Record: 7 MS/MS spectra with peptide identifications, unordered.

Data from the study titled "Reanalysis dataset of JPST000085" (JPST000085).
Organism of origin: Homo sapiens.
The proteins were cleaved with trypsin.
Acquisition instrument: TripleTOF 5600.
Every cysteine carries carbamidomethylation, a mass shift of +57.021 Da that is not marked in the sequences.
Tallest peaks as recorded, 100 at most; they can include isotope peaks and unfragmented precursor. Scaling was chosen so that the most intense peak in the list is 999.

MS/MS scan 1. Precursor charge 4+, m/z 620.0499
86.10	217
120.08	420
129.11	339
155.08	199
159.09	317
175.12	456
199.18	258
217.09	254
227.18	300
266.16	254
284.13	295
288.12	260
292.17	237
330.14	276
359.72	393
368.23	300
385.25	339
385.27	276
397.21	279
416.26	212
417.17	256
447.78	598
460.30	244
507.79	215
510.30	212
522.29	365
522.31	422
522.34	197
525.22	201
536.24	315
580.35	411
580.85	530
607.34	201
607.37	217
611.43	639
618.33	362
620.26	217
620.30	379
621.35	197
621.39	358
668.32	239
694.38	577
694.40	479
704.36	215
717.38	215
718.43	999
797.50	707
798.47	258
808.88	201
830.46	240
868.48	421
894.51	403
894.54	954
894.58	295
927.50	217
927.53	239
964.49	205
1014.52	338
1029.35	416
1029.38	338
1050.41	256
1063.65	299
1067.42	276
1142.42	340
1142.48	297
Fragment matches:
86.10  L/I immonium
175.12  y1
217.09  b2
284.13  PGE internal
288.12  b3
368.23  y3-17
385.25  y3
417.17  b4
447.78  y8^2
510.30  PGELL internal
580.35  y11^2
580.85  y11^2 iso1
611.43  y5
797.50  y7
894.54  y8
Best match: SEAEEGAGNATGEDPPAPGELLPLR - fairly high, 90%
Mass error: -0.5 ppm
Protein: Vertnin (VRTN, Q9H8Y1)
Protein positions: 477-501

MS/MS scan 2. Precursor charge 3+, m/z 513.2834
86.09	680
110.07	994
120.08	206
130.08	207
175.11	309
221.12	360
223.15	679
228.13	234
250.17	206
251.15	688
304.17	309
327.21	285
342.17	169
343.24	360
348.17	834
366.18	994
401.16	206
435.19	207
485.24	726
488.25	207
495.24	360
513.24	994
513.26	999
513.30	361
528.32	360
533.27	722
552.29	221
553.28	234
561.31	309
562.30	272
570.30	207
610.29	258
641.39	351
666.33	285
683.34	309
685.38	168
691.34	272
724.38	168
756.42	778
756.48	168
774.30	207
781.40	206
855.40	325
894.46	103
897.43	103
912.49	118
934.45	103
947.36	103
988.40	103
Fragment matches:
86.09  L/I immonium
130.08  y1-17
228.13  b2
327.21  b3
528.32  y5
641.39  y6
666.33  b6-17
683.34  b6
756.42  y7
897.43  b8
Best match: INVQNNVDLGQPVK - fairly high, 90%
Mass error: +1.5 ppm
Protein: Nucleolus and neural progenitor protein (NEPRO, Q6NW34)
Protein positions: 285-298

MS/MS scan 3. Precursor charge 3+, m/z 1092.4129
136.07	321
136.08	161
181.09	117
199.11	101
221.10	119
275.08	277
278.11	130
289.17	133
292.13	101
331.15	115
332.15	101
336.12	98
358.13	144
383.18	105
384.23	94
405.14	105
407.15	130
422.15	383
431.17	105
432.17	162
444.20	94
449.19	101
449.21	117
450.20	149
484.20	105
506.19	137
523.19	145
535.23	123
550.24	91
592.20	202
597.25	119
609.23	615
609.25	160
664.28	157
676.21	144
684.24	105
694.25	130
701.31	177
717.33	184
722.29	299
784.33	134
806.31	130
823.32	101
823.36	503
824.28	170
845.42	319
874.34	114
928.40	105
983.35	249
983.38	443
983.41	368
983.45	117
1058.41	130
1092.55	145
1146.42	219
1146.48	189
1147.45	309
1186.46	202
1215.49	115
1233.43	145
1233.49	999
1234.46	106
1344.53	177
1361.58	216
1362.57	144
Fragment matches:
136.07  Y immonium
275.08  b2
422.15  b3
432.17  y4-17
449.19  y4
523.19  CAYQ internal
535.23  b4
592.20  y5-17
609.23  y5
664.28  b5
806.31  b6-18
823.36  y7
983.38  y8
1058.41  b8
1186.46  b9
1215.49  y10-18
1233.49  y10
1344.53  y11-17
Best match: NCFLECAYQYDDDGYQSYCTICCGGR - fairly high, 90%
Mass error: -0.8 ppm
Protein: DNA (cytosine-5)-methyltransferase 3A (DNMT3A, Q9Y6K1)
Protein positions: 519-544

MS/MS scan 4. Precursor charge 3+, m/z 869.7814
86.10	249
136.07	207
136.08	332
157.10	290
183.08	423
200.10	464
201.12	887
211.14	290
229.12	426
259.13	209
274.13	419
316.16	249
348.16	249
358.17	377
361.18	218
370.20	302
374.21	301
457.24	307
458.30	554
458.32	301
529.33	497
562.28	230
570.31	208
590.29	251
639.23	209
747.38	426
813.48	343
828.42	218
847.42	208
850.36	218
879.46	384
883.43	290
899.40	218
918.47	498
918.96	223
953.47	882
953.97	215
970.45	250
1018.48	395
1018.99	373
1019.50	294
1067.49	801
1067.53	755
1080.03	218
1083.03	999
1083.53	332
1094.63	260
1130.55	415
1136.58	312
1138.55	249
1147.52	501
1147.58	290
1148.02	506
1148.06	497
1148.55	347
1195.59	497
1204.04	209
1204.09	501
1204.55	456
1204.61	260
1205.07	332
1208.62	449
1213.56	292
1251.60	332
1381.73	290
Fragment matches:
86.10  L/I immonium
201.12  a2
229.12  b2
458.30  y4
529.33  y5
570.31  b5
813.48  y8
1067.53  y19-17^2
1094.63  b10
1136.58  y10
1251.60  y11
Best match: DIEVLEGKPIYVDCYGNLAPLTK - fairly high, 90%
Mass error: -3.0 ppm
Protein: Ankyrin-3 (ANK3, Q12955)
Protein positions: 1356-1378

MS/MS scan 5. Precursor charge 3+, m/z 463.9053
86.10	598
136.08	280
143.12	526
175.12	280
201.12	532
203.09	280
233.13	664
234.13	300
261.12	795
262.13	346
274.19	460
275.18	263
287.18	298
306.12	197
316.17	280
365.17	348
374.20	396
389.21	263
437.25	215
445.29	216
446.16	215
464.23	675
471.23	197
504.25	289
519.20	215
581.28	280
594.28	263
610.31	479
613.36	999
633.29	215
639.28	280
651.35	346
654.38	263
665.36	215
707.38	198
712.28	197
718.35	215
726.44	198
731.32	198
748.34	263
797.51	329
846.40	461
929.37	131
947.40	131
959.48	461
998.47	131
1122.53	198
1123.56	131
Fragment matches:
86.10  L/I immonium
136.08  Y immonium
143.12  a2
274.19  y2
389.21  y3
471.23  y8-18^2
504.25  y4
610.31  y10^2
633.29  y5
846.40  y7
959.48  y8
1122.53  y9
Best match: GLPYLVNEDDVR - high, 99%
Mass error: +0.3 ppm
Protein: RNA-binding protein 12B (RBM12B, Q8IXT5)
Protein positions: 161-172

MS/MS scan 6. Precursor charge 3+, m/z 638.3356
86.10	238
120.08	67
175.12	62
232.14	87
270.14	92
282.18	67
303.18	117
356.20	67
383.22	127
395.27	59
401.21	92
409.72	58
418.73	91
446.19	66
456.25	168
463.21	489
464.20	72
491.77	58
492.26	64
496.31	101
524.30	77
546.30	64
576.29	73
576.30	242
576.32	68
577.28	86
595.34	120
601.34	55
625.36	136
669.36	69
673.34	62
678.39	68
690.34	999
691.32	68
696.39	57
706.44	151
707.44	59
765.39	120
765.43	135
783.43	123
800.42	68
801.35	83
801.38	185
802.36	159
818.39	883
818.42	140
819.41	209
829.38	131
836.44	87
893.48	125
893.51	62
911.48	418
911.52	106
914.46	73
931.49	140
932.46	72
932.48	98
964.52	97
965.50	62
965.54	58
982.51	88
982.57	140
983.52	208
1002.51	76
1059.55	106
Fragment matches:
86.10  L/I immonium
175.12  y1
232.14  y2
270.14  b3
395.27  PAIL internal
446.19  y4-17
463.21  y4
496.31  b5
576.29  y5
595.34  PAILEA internal
625.36  b6
678.39  b7-18
690.34  y6
696.39  b7
765.43  b8-18
783.43  b8
801.38  y7-17
818.39  y7
836.44  b9-18
893.48  b10-18
911.48  b10
914.46  y8-17
931.49  y8
964.52  b11-18
982.51  b11
1002.51  y9
1059.55  y10
Best match: TPAILEASAGAIQNLCAGR - high, 98%
Mass error: +0.7 ppm
Protein: Catenin delta-1 (CTNND1, O60716)
Protein positions: 677-695

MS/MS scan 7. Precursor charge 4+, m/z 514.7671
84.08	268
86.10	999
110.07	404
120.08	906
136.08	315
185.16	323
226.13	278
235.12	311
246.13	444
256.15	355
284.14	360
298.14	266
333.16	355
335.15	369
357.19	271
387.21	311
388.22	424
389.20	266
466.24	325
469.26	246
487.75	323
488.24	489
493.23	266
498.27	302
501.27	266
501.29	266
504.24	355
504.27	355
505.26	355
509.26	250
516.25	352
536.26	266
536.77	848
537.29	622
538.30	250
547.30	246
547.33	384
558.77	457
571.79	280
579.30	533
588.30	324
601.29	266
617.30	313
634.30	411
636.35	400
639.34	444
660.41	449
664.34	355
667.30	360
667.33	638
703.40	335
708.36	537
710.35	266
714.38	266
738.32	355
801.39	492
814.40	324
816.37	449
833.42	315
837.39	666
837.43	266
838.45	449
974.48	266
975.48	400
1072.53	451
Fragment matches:
86.10  L/I immonium
110.07  H immonium
136.08  Y immonium
246.13  a2
387.21  b3
536.26  y8^2
571.79  y9^2
617.30  b5
708.36  y5
837.43  y6
974.48  y7
Best match: CLLETLALAPHEEYIQR - fairly high, 90%
Mass error: -3.2 ppm
Protein: Protein O-mannosyl-transferase TMTC3 (TMTC3, Q6ZXV5)
Protein positions: 794-810